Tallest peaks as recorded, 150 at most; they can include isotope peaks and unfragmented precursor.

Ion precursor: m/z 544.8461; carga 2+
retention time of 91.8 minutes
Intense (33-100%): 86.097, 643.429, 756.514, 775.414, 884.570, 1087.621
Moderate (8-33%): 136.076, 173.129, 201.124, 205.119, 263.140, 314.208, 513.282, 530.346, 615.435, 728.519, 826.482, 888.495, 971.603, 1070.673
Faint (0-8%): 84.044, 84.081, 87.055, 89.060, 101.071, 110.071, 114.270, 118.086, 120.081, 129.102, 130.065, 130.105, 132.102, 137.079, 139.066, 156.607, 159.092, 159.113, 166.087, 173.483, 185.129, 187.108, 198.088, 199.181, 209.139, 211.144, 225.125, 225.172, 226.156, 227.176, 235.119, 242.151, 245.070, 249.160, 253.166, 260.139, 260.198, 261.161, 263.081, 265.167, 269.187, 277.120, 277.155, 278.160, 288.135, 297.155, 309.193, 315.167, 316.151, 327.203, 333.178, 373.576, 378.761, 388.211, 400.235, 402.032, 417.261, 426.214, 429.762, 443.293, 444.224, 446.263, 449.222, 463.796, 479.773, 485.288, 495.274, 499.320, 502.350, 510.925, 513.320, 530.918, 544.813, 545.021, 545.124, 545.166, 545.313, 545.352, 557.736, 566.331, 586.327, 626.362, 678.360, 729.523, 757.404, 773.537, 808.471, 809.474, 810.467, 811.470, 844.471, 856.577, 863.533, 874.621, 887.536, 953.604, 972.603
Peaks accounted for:
118.086	y_1 +V
205.119	y_2 +S
333.178	y_3 +Q
446.263	y_4 +I
417.261	b_3 +RIF
530.346	b_4 +L
643.429	b_5 +L
756.514	b_6 +I
378.761	b_6(2+)
884.570	b_7 +Q
971.603	b_8 +S
187.108	y_2-H2O
315.167	y_3-H2O
316.151	y_3-NH3
253.166	b_2-NH3
400.235	b_3-NH3
513.320	b_4-NH3
502.350	a_4
615.435	a_5
728.519	a_6
856.577	a_7
84.044	Q-NH3 immonium
86.097	L/I immonium
101.071	Q immonium
120.081	F immonium
729.523	a_6+i
972.603	b_8+i
Rank 1: RIFLLIQSV (prob. 99%)
Modified residues: none | Share of listed intensity explained: 39% | Cleavages seen: 6 of 8 | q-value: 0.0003 | Protein match: Condensin-2 complex subunit D3 (NCAPD3, P42695) | Position in protein: 874-882 | Neutral mass: 1087.678 Da | Stretches of unproven order: R1-F3

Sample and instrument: Derived from Homo sapiens. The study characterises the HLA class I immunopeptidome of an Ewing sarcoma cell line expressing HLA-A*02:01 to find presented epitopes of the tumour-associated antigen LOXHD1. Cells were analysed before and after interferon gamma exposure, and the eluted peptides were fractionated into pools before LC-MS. Sample conditions: run type: fraction series; strain: SK-N-MC expressing HLA-A*02:01; material: cells; health: Ewing sarcoma; treatment: untreated; extract: HLA class I peptides (bb7.2 immunoprecipitation); fraction: 10. Take into account that no protease digestion was applied to these peptides. Acquisition instrument: Orbitrap Fusion.